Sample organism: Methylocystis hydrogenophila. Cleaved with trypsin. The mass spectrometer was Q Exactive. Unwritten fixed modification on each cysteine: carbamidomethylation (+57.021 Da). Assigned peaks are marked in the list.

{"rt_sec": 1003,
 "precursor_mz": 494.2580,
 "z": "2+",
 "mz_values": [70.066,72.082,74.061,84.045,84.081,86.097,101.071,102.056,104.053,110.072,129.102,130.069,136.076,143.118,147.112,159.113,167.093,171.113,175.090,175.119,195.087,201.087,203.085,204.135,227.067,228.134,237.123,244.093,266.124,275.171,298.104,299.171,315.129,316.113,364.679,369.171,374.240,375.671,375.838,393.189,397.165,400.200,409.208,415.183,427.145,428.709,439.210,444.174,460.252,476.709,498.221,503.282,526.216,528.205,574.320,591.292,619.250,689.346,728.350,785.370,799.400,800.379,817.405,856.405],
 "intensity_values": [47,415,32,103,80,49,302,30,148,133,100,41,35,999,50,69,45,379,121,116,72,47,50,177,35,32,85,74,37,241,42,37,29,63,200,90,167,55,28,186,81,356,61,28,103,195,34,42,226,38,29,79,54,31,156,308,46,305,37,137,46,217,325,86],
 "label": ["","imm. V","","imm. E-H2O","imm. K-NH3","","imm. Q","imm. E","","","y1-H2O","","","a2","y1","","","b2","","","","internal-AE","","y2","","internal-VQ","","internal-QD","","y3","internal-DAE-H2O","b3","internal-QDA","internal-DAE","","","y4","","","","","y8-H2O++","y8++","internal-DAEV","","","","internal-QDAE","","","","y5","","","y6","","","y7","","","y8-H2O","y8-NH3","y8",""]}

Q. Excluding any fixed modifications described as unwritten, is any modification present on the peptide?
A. Nope.

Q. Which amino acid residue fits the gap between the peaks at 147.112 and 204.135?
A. A gap of 57.023 fits glycine (G), residue mass 57.021.

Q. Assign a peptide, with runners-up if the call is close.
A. AVQDAEVAGK (confidence 99%)

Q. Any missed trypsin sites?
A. Count: 0.

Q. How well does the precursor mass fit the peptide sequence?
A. That is an error of -1.8 ppm, since the calculated m/z is 494.2589.

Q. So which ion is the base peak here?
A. At m/z 143.118: a2, corresponding to the first 2 residues (AV), charge 1+, minus CO.

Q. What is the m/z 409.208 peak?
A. mz=409.208; ion=y8++; description=the last 8 residues (QDAEVAGK), charge 2+